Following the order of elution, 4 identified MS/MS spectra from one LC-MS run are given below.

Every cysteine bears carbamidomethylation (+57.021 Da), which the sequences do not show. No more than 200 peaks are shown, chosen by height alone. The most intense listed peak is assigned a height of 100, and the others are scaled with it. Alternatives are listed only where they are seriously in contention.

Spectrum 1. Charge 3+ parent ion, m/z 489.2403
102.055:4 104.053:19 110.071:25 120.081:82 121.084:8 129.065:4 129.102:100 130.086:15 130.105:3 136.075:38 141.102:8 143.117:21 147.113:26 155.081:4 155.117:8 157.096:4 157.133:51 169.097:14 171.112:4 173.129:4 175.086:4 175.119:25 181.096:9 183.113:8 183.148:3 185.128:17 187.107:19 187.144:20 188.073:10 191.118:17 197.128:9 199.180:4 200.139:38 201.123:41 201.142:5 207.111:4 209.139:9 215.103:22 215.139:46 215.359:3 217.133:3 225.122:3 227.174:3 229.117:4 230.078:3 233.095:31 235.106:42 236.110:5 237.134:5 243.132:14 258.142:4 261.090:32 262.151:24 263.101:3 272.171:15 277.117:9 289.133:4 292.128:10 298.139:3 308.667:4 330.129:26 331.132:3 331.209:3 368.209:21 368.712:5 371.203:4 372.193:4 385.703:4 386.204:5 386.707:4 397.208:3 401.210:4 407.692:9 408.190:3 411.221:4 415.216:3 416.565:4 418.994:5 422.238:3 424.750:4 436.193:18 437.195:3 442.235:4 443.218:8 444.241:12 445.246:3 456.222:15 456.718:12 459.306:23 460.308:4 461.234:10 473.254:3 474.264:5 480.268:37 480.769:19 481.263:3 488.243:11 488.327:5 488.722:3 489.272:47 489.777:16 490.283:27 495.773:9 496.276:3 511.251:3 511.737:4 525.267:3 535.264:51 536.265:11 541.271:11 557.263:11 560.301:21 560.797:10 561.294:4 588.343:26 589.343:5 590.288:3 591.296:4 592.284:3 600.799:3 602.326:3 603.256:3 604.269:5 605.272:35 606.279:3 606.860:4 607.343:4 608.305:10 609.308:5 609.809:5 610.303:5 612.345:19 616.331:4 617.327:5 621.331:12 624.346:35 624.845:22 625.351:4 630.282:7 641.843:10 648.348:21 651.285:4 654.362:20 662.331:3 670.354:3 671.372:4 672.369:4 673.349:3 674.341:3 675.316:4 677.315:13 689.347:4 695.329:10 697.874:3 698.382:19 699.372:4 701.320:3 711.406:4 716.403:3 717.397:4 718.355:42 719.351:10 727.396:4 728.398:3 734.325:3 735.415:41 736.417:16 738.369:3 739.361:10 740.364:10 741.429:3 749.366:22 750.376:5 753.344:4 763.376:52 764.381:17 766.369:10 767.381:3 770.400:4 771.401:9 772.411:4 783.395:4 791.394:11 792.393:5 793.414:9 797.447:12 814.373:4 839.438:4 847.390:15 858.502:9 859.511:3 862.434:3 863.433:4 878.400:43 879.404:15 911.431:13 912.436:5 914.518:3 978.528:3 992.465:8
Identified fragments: 102.055 -> imm(E), 120.081 -> imm(F), 121.084 -> imm(F) M+1, 129.102 -> y1-H2O, 130.086 -> y1-NH3, 130.105 -> y1-H2O M+1, 147.113 -> y1, 157.133 -> a2, 185.128 -> b2, 187.107 -> y2-NH3, 237.134 -> b4 2+, 385.703 -> b7 2+, 386.204 -> b7 2+ M+1, 386.707 -> b7 2+ M+2, 443.218 -> y4-H2O, 456.222 -> b4-NH3, 461.234 -> y4, 473.254 -> b4, 590.288 -> y5-H2O, 591.296 -> y5-H2O M+1, 608.305 -> y5, 609.308 -> y5 M+1, 651.285 -> b12-NH3 2+, 677.315 -> y6-H2O, 695.329 -> y6, 766.369 -> y7, 770.400 -> b7, 771.401 -> b7 M+1, 772.411 -> b7 M+2, 878.400 -> y8-NH3, 879.404 -> y8-NH3 M+1, 992.465 -> y9
Likeliest peptide: ALKCPEASFEQGK with an M+1 precursor, very likely
Mods: only the fixed ones | Formula: C63H101N17O21S | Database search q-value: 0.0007 | Precursor neutral mass: 1464.699 Da (M+1 peak) | Residues the ladder does not order: A1-L2, K3-C4, P5-E6, E10-G12

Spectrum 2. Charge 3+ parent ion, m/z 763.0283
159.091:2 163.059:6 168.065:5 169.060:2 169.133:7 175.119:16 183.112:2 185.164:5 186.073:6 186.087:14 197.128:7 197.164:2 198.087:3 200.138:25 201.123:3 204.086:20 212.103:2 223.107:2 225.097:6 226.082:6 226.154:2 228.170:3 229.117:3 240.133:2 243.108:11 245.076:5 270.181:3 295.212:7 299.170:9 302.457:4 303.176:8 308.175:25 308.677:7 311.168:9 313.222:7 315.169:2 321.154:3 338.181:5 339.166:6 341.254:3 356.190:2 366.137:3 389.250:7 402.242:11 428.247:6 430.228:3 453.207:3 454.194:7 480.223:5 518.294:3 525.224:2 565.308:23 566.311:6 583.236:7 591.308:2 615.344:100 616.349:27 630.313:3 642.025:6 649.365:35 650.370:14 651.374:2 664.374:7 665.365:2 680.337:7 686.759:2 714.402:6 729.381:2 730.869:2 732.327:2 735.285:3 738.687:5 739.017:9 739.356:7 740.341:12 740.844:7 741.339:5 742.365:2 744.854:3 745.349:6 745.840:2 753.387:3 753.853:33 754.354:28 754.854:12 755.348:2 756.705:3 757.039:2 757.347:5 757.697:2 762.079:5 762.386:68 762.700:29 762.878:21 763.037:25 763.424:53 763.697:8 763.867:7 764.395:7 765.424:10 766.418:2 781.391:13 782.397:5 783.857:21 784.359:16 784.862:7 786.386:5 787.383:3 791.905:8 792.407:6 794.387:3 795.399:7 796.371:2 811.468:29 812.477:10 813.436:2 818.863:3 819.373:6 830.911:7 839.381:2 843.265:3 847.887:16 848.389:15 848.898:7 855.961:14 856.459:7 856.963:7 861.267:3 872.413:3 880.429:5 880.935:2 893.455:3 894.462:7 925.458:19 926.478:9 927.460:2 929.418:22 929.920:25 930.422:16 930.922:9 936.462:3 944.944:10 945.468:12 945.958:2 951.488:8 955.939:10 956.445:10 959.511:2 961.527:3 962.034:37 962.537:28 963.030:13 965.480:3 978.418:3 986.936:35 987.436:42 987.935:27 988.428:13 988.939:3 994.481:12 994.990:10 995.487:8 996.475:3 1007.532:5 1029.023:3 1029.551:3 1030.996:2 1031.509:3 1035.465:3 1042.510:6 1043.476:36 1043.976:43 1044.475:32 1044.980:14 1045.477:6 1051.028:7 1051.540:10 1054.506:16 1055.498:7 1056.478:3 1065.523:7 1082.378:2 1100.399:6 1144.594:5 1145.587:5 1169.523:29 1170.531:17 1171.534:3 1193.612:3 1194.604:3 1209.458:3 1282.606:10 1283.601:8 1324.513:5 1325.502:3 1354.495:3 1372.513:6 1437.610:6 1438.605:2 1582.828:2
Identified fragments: 175.119 -> y1, 183.112 -> b2-NH3, 200.138 -> b2, 295.212 -> b3-H2O, 313.222 -> b3, 321.154 -> y2-NH3, 338.181 -> y2, 428.247 -> b4, 591.308 -> b5, 649.365 -> y5, 650.370 -> y5 M+1, 651.374 -> y5 M+2, 738.687 -> y18 3+, 739.017 -> y18 3+ M+1, 739.356 -> y18 3+ M+2, 740.341 -> y12 2+, 740.844 -> y12 2+ M+1, 741.339 -> y12 2+ M+2, 783.857 -> y13 2+, 784.359 -> y13 2+ M+1, 784.862 -> y13 2+ M+2, 818.863 -> b14 2+, 839.381 -> y14-NH3 2+, 847.887 -> y14 2+, 848.389 -> y14 2+ M+1, 848.898 -> y14 2+ M+2, 929.418 -> y15 2+, 929.920 -> y15 2+ M+1, 930.422 -> y15 2+ M+2, 930.922 -> y15 2+ M+3, 978.418 -> y16-NH3 2+, 986.936 -> y16 2+, 987.436 -> y16 2+ M+1, 987.935 -> y16 2+ M+2, 988.428 -> y16 2+ M+3, 1043.476 -> y17 2+, 1043.976 -> y17 2+ M+1, 1044.475 -> y17 2+ M+2, 1044.980 -> y17 2+ M+3, 1051.540 -> y8
Likeliest peptide: AKIDYQSPNGCMRDPTIYR with an M+2 precursor, near certain
Mods: only the fixed ones | Formula: C97H153N29O31S2 | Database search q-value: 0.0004 | Species: Nasonia vitripennis | Precursor neutral mass: 2286.063 Da (M+2 peak) | Residues the ladder does not order: P8-C11, M12-D14, P15-I17

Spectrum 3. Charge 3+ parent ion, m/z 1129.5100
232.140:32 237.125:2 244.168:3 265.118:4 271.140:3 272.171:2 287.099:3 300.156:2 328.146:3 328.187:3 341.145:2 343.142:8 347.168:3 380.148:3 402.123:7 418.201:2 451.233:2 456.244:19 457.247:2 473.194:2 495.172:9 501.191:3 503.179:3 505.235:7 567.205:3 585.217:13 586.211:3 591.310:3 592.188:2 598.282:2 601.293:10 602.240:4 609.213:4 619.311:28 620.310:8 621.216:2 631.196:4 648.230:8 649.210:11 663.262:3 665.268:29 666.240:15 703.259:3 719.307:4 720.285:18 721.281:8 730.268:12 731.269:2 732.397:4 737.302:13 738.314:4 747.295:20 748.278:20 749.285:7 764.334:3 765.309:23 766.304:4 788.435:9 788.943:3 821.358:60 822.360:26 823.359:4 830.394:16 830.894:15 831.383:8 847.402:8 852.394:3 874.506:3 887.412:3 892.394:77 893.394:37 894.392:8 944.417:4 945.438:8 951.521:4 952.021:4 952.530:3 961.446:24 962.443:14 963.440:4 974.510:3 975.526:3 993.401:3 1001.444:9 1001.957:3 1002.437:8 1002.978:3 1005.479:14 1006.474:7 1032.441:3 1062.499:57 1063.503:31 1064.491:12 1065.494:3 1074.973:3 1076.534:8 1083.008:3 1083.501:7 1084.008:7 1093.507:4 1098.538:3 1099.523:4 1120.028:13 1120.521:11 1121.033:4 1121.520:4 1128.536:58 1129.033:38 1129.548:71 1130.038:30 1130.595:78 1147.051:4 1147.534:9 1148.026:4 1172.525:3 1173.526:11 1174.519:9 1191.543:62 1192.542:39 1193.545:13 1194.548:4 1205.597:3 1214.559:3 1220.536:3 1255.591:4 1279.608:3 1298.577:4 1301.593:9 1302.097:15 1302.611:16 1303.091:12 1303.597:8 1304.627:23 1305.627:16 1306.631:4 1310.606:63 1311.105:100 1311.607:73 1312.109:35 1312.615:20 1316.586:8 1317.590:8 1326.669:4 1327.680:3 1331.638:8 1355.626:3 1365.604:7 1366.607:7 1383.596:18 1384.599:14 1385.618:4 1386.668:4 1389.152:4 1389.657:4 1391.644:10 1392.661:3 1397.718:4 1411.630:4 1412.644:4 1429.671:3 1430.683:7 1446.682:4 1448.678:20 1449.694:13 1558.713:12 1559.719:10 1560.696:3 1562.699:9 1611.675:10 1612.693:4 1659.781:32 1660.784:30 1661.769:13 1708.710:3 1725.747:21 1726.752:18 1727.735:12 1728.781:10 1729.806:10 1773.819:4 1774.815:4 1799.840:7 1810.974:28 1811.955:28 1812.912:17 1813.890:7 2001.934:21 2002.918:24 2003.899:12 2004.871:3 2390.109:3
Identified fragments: 232.140 -> y2, 237.125 -> a2, 265.118 -> b2, 271.140 -> internal NGV, 287.099 -> internal DNG, 300.156 -> internal IEG, 343.142 -> internal PMN, 347.168 -> y3, 380.148 -> b3, 402.123 -> internal DDNG, 418.201 -> y4, 456.244 -> internal PTEK, 457.247 -> internal PTEK M+1, 495.172 -> b4, 505.235 -> y5, 592.188 -> b5-NH3, 598.282 -> internal PNGSIE, 609.213 -> b5, 619.311 -> internal PTEKY, 620.310 -> internal PTEKY M+1, 648.230 -> b6-H2O, 649.210 -> b6-NH3, 665.268 -> y6, 666.240 -> b6, 747.295 -> b7-H2O, 748.278 -> b7-NH3, 749.285 -> b7-NH3 M+1, 764.334 -> y7, 765.309 -> b7, 821.358 -> y8, 822.360 -> y8 M+1, 823.359 -> y8 M+2, 830.394 -> y17 2+, 830.894 -> y17 2+ M+1, 887.412 -> y18 2+, 892.394 -> y9, 893.394 -> y9 M+1, 894.392 -> y9 M+2, 944.417 -> y19-NH3 2+, 1001.444 -> y20 2+, 1005.479 -> y10, 1006.474 -> y10 M+1, 1032.441 -> b19-NH3 2+, 1062.499 -> y11, 1063.503 -> y11 M+1, 1083.008 -> y21 2+, 1083.501 -> y21 2+ M+1, 1084.008 -> y21 2+ M+2, 1147.051 -> y22 2+, 1173.526 -> y12-H2O, 1191.543 -> y12, 1192.542 -> a11, 1193.545 -> a11 M+1, 1194.548 -> a11 M+2, 1220.536 -> b11, 1301.593 -> y25-H2O 2+, 1302.097 -> y25-H2O 2+ M+1, 1304.627 -> y13, 1305.627 -> y13 M+1, 1306.631 -> y13 M+2, 1310.606 -> y25 2+, 1311.105 -> y25 2+ M+1, 1311.607 -> y25 2+ M+2, 1312.109 -> y25 2+ M+3, 1365.604 -> b12-H2O, 1366.607 -> b12-H2O M+1, 1383.596 -> b12, 1384.599 -> b12 M+1, 1391.644 -> y14, 1430.683 -> y15-H2O, 1448.678 -> y15, 1560.696 -> y30 2+, 1562.699 -> y16, 1611.675 -> b14, 1659.781 -> y17, 1660.784 -> y17 M+1, 1708.710 -> b15-NH3, 1725.747 -> b15, 1726.752 -> b15 M+1, 1773.819 -> y18, 1774.815 -> y18 M+1, 2001.934 -> y20
Likeliest peptide: YTDDNGVPTEKYPMNPNGSIEGIAGVCSADGR with an M+2 precursor, near certain
Mods: only the fixed ones | Formula: C141H218N40O53S2 | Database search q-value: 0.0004 | Species: Nasonia vitripennis | Precursor neutral mass: 3385.508 Da (M+2 peak) | Residues the ladder does not order: Y1-T2, P8-E10, P13-M14, G31-R32

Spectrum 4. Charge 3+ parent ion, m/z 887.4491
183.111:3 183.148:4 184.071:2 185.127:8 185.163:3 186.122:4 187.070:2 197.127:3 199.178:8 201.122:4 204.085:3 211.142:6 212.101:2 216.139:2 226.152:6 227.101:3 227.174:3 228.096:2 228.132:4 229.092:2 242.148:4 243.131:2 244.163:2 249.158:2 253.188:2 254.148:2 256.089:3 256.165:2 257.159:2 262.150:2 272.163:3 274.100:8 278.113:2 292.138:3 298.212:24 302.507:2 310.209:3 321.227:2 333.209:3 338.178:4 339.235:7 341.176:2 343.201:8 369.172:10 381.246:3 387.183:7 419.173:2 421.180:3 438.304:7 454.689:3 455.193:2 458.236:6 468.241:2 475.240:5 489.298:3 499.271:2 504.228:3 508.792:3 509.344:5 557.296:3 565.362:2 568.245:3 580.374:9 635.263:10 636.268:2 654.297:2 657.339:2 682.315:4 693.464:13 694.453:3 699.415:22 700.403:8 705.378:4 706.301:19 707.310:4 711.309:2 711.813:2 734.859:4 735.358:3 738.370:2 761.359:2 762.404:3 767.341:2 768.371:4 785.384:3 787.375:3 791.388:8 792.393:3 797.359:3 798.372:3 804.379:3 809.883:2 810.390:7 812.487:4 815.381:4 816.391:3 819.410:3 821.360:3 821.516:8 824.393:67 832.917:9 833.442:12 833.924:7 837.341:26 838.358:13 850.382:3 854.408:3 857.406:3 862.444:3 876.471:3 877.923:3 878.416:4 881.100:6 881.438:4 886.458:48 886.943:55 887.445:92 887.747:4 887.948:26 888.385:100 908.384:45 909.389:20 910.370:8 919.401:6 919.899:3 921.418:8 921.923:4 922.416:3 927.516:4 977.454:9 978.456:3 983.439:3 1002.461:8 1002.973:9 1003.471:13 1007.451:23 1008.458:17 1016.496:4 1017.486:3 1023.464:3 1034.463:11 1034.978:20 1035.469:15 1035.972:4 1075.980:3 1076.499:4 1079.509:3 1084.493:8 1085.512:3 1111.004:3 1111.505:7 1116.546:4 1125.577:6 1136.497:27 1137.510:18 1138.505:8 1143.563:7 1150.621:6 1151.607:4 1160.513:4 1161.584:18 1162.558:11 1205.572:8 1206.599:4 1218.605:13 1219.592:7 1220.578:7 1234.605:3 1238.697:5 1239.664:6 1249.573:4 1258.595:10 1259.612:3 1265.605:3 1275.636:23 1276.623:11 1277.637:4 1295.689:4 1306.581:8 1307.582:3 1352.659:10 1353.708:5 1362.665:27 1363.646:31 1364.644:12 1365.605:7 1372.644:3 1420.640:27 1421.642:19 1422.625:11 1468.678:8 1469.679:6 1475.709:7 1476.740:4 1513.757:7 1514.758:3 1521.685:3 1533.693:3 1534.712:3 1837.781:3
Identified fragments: 211.142 -> b4-NH3 2+, 226.152 -> b2, 228.132 -> internal LGG, 242.148 -> internal VAA, 256.165 -> internal AAI, 310.209 -> internal PIV, 321.227 -> b3-H2O, 338.178 -> y2, 339.235 -> b3, 381.246 -> internal PIVA, 419.173 -> y6 2+, 438.304 -> b4, 454.689 -> y7 2+, 455.193 -> y7 2+ M+1, 475.240 -> y3, 504.228 -> y8 2+, 509.344 -> b5, 565.362 -> internal PIVAAI, 580.374 -> b6, 635.263 -> y4, 636.268 -> y4 M+1, 682.315 -> y12 2+, 693.464 -> b7, 705.378 -> b15 2+, 706.301 -> y5, 707.310 -> y5 M+1, 821.516 -> b8, 837.341 -> y6, 838.358 -> y15-H2O 2+, 881.100 -> parent-NH3 3+, 881.438 -> parent-NH3 3+ M+1, 908.384 -> y7, 909.389 -> y7 M+1, 919.401 -> y17 2+, 919.899 -> y17 2+ M+1, 983.439 -> y18 2+, 1007.451 -> y8, 1008.458 -> y8 M+1, 1111.004 -> y21 2+, 1111.505 -> y21 2+ M+1, 1125.577 -> b11, 1136.497 -> y9, 1137.510 -> y9 M+1, 1138.505 -> y9 M+2, 1238.697 -> b12, 1249.573 -> y10, 1265.605 -> y24 2+, 1295.689 -> b13, 1306.581 -> y11, 1307.582 -> y11 M+1, 1363.646 -> y12, 1364.644 -> y12 M+1, 1420.640 -> y13, 1421.642 -> y13 M+1, 1533.693 -> y14, 1837.781 -> y17
Likeliest peptide: KPIVAAIQGSCLGGGLEVAMACHYR with an M+2 precursor, near certain
Mods: only the fixed ones | Formula: C114H188N34O33S3 | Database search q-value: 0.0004 | Species: Nasonia vitripennis | Precursor neutral mass: 2659.325 Da (M+2 peak) | Residues the ladder does not order: G9-C11, Y24-R25

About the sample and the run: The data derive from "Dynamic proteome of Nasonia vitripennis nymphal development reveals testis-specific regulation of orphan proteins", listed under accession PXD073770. The specimen is from Nasonia vitripennis. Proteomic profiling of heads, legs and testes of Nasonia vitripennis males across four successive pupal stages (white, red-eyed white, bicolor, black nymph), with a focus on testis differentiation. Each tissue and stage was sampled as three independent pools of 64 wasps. Digested with trypsin. The instrument used was Q Exactive HF.